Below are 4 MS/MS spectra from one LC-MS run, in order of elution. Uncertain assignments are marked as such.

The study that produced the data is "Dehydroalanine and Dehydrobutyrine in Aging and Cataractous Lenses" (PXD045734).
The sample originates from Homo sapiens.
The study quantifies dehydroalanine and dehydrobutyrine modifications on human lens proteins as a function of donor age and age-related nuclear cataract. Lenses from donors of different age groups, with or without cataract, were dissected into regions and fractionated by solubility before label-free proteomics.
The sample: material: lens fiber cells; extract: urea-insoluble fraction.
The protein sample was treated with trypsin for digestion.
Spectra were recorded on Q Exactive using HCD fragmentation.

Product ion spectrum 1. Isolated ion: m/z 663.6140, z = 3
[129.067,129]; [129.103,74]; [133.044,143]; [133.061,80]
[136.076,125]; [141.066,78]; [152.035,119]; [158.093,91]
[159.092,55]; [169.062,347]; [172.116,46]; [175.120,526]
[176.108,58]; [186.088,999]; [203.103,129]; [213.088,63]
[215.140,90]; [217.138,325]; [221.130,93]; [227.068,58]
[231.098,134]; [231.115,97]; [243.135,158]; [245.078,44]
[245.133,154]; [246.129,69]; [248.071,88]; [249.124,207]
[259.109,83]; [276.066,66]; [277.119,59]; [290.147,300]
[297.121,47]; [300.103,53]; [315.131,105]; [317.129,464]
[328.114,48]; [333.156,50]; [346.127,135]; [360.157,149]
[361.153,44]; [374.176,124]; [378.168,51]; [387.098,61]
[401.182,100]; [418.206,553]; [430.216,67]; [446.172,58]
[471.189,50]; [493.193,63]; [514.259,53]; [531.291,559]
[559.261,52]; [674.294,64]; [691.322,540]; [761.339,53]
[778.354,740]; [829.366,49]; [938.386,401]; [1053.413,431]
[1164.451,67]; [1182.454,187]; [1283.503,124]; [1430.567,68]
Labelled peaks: Imm-C(cam) = 133.044 | a2 = 158.093 | b2-17 = 169.062 | y1 = 175.120 | b2 = 186.088 | int. TE-28 = 203.103 | int. TE-18 = 213.088 | int. IE-28 = 215.140 | int. MI-28 = 217.138 | int. FT-28 = 221.130 | int. ED-18 = 227.068 | int. TE = 231.098 | int. FT-18 = 231.115 | int. IE = 243.135 | int. ED = 245.078 | int. MI = 245.133 | int. C[+57.0215]S = 248.071 | int. FT = 249.124 | int. EF-18 = 259.109 | int. DC[+57.0215] = 276.066 | int. EF = 277.119 | y2 = 290.147 | b3-17 = 300.103 | b3 = 317.129 | int. TED-18 = 328.114 | int. TED = 346.127 | int. EFT-18 = 360.157 | int. SC[+57.0215]L = 361.153 | int. MIE = 374.176 | int. EFT = 378.168 | y3-17 = 401.182 | y3 = 418.206 | b4 = 430.216 | int. FTED = 493.193 | y4-17 = 514.259 | y4 = 531.291 | b5 = 559.261 | y5-17 = 674.294 | y5 = 691.322 | y6 = 778.354 | y7 = 938.386 | y8 = 1053.413 | y9-18 = 1164.451 | y9 = 1182.454 | y10 = 1283.503 | y11 = 1430.567
Potential peptides:
1. GQMIEFTEDC[+57.0215]SC[+57.0215]LQDR: 0.99

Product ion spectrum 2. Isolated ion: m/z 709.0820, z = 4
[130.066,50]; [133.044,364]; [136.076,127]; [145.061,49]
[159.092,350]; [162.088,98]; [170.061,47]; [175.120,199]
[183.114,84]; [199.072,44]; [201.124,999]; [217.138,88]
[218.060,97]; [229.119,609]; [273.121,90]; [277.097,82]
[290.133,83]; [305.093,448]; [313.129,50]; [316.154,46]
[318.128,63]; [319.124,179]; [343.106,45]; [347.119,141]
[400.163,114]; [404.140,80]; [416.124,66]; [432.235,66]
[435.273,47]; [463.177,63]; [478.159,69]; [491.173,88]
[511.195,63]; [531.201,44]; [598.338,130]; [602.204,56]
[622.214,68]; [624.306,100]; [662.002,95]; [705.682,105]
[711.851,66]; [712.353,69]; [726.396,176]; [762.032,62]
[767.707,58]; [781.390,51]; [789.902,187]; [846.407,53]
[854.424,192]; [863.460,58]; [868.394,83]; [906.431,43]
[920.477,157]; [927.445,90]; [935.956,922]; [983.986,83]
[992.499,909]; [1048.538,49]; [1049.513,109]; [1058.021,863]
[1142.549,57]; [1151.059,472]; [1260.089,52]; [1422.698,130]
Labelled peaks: Imm-C(cam) = 133.044 | Imm-Y = 136.076 | int. SG = 145.061 | Imm-W = 159.092 | y1 = 175.120 | a2 = 201.124 | int. GC[+57.0215] = 218.060 | b2 = 229.119 | int. WM-28 = 290.133 | int. SGC[+57.0215] = 305.093 | b3 = 316.154 | int. WM = 318.128 | int. C[+57.0215]W-28 = 319.124 | int. C[+57.0215]W = 347.119 | int. GC[+57.0215]W = 404.140 | y6^2 = 432.235 | y3 = 435.273 | int. C[+57.0215]WM = 478.159 | int. SGC[+57.0215]W = 491.173 | y4 = 598.338 | y14^3 = 624.306 | y15^3 = 662.002 | y16^3 = 705.682 | y11^2 = 711.851 | y11^2+i = 712.353 | y5 = 726.396 | y17^3 = 767.707 | y12-17^2 = 781.390 | y12^2 = 789.902 | y13^2 = 854.424 | y6 = 863.460 | y7 = 920.477 | y14-17^2 = 927.445 | y14^2 = 935.956 | y15-17^2 = 983.986 | y15^2 = 992.499 | y8 = 1048.538 | y16-17^2 = 1049.513 | y16^2 = 1058.021 | y17-17^2 = 1142.549 | y17^2 = 1151.059 | y11 = 1422.698
Potential peptides:
1. VESGC[+57.0215]WMIYERPNYQGHQYFLR: 0.99

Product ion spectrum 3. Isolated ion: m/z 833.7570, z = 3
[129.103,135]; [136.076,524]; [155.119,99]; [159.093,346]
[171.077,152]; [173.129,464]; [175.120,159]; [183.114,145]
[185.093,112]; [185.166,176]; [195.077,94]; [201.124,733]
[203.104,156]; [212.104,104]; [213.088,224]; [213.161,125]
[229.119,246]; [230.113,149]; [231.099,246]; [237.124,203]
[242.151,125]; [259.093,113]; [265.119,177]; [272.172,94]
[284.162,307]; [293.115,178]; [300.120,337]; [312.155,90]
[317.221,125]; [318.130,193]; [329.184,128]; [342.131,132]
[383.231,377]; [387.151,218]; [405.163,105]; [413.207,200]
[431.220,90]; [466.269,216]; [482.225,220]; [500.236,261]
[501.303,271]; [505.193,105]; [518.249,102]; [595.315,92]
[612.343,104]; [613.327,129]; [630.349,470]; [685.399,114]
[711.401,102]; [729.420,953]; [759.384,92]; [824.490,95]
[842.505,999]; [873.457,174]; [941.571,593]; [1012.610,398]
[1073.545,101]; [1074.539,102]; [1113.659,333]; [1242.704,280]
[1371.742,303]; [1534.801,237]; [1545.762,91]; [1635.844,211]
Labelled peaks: no ion series assigned
Potential peptides: unidentified

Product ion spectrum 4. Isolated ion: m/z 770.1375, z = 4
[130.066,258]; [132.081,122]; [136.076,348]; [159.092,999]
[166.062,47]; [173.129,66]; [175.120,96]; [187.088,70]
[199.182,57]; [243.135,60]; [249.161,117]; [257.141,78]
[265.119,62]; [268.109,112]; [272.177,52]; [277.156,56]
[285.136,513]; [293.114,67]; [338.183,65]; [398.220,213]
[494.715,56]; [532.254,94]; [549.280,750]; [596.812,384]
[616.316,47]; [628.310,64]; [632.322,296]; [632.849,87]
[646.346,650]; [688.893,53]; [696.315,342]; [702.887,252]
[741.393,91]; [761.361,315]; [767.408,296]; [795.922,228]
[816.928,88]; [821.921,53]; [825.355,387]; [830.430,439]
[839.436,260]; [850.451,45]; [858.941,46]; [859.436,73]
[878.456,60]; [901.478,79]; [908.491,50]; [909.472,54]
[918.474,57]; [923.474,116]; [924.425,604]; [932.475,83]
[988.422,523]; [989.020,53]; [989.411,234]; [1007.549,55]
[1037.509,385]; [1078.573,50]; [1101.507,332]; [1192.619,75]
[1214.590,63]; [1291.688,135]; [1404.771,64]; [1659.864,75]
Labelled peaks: Imm-Y = 136.076 | Imm-W = 159.092 | y1 = 175.120 | int. EI = 243.135 | int. LY-28 = 249.161 | a2 = 257.141 | int. YE-28 = 265.119 | int. LY = 277.156 | b2 = 285.136 | int. YE = 293.114 | y2 = 338.183 | b3 = 398.220 | y7^2 = 494.715 | y4-17 = 532.254 | y4 = 549.280 | b10^2 = 596.812 | b5 = 628.310 | y5-64 = 632.322 | b11^2 = 646.346 | y5 = 696.315 | b12^2 = 702.887 | b6 = 741.393 | y6-64 = 761.361 | b13^2 = 767.408 | b14^2 = 795.922 | y6 = 825.355 | b15-18^2 = 830.430 | b15^2 = 839.436 | b7 = 878.456 | b16-18^2 = 923.474 | y7-64 = 924.425 | b16^2 = 932.475 | y7 = 988.422 | b17^2 = 989.020 | y8-64 = 1037.509 | b9 = 1078.573 | y8 = 1101.507 | b10 = 1192.619 | y9 = 1214.590 | b11 = 1291.688 | b12 = 1404.771 | b15-18 = 1659.864
Potential peptides:
1. FHLTEIHSLNVLEGSWILYEM[+15.9949]PNYR: 0.99